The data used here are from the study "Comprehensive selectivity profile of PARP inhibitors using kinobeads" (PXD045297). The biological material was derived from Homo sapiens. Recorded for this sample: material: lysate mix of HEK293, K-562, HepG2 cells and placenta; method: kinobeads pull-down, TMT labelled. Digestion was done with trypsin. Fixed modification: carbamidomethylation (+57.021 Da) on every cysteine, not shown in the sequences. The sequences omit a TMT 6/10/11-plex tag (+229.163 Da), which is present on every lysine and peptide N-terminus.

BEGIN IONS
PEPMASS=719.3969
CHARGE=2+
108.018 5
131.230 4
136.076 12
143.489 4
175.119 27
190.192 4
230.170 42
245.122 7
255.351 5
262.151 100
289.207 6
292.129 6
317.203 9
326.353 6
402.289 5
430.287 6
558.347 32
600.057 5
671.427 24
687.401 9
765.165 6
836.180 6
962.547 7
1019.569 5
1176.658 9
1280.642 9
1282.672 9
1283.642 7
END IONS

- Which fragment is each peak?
  136.076 -> imm. Y, 175.119 -> y1, 230.170 -> cleaved tag, 245.122 -> y2-NH3, 262.151 -> y2, 289.207 -> a1, 292.129 -> YQ internal, 317.203 -> b1, 402.289 -> a2, 430.287 -> b2, 558.347 -> b3, 671.427 -> b4, 962.547 -> b6, 1176.658 -> b8

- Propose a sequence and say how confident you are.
  SLQLYQVDSR (confidence 99%)